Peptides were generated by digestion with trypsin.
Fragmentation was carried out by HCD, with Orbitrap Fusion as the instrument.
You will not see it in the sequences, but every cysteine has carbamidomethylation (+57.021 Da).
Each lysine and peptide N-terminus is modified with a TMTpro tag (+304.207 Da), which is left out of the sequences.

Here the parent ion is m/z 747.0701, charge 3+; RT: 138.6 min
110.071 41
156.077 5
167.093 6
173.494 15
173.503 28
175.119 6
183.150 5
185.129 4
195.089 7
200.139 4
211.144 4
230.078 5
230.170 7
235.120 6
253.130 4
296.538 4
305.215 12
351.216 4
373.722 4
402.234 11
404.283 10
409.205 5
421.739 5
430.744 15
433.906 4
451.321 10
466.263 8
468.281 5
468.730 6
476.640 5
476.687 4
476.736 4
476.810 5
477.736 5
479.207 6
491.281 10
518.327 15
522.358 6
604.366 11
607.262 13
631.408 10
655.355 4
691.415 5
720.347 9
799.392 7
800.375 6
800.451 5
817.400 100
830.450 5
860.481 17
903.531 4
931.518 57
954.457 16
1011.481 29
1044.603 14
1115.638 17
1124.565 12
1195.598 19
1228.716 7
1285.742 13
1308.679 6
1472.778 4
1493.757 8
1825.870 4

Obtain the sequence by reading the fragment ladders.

A precursor at m/z 747.0701 with charge 3+ means a neutral mass of 2238.188 Da.

y series, read from the C-terminus, starting from water plus a proton (19.018):
y1 175.119: +156.101 = R
y 479.207: +304.088 = a stretch of undetermined residues
y 607.262: +128.055 = a gap, perhaps Q, or A + G
y 720.347: +113.085 = L/I
y 817.400: +97.053 = P
y 954.457: +137.057 = H
y 1011.481: +57.024 = G
y 1124.565: +113.084 = L/I
y 1195.598: +71.033 = A
y 1308.679: +113.081 = L/I
y 1493.757: +185.078 = a gap, perhaps A + N, or G + Q
What is left from the last y ion to MH+: 745.44 = a stretch of undetermined residues

Starting from a proton (1.007), the b series reads from the N-terminus:
b1 404.283: +403.276 = V with the terminal +304.21
b2 518.327: +114.044 = N
b3 631.408: +113.081 = L/I
b 860.481: +229.073 = a gap, perhaps D + N
b 931.518: +71.037 = A
b 1044.603: +113.085 = L/I
b 1115.638: +71.035 = A
b 1228.716: +113.078 = L/I
b 1285.742: +57.026 = G

b 631.408 plus y 1493.757 differs from the neutral mass plus two protons by 115.04 = D
b 860.481 plus y 1493.757 differs from the neutral mass plus two protons by 114.03 = perhaps N, or G + G

Reading, N- to C-terminus: VNLD[114.03 Da]ALALGHPL[128.055 Da][304.088 Da]R (unresolved stretches are given as masses). Any L could be I.

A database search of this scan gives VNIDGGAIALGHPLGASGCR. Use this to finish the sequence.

GG accounts for the 114.03 gap (calc. 114.043).
GA accounts for the 128.055 gap (calc. 128.059).
SGC(cam) accounts for the 304.088 gap (calc. 304.084).
The whole peptide comes to 2238.186 Da, against 2238.188 measured.

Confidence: high, 99%
Annotated peaks:
| m/z | ion |
|---|---|
| 110.071 | imm H |
| 167.093 | internal GH-CO |
| 175.119 | y1+ |
| 183.150 | internal PL-CO |
| 185.129 | internal AI |
| 195.089 | internal GH |
| 211.144 | internal PL |
| 230.078 | internal DGG |
| 235.120 | internal HP |
| 305.215 | intact tag |
| 404.283 | b1+ |
| 409.205 | y8++ |
| 468.730 | y9-H2O++ |
| 477.736 | y9++ |
| 479.207 | y4+ |
| 518.327 | b2+ |
| 607.262 | y6+ |
| 631.408 | b3+ |
| 720.347 | y7+ |
| 799.392 | y8-H2O+ |
| 800.375 | y8-NH3+ |
| 817.400 | y8+ |
| 860.481 | b6+ |
| 931.518 | b7+ |
| 954.457 | y9+ |
| 1011.481 | y10+ |
| 1044.603 | b8+ |
| 1115.638 | b9+ |
| 1124.565 | y11+ |
| 1195.598 | y12+ |
| 1228.716 | b10+ |
| 1285.742 | b11+ |
| 1308.679 | y13+ |
| 1493.757 | y16+ |